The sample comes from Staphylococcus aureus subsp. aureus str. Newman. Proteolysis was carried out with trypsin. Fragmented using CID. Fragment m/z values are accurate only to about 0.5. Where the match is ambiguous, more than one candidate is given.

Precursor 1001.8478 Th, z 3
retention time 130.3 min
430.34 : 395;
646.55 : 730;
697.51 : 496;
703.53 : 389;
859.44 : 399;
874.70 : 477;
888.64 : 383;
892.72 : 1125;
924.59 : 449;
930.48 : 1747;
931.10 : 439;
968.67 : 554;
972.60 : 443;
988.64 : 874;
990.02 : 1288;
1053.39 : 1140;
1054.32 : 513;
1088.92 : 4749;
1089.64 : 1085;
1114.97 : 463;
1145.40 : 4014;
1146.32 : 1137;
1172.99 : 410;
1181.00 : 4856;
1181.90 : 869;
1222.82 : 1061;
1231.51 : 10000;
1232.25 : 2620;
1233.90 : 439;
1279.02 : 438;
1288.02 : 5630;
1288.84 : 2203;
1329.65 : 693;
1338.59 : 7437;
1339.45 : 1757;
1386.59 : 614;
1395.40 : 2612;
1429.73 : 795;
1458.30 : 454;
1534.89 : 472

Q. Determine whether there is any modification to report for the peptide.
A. No, none.

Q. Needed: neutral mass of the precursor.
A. By the relation M = (m/z − 1.00728) × 3, M is 3002.522 Da.

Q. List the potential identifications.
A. TNLTLTAIAEAEKIEATDEDIDKELEK
Confidence: high, 99%

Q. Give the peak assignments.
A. {"b4": 430.34, "y5": 646.55, "b7-H2O": 697.51, "y12^2": 703.53, "y7": 874.70, "y15^2": 888.64, "y24^3": 892.72, "y25^3": 930.48, "y8-NH3": 972.60, "y17^2": 988.64, "y18^2": 1053.39, "y19^2": 1088.92, "y20^2": 1145.40, "y21^2": 1181.00, "y22^2": 1231.51, "y23^2": 1288.02, "y24^2": 1338.59, "y13": 1534.89}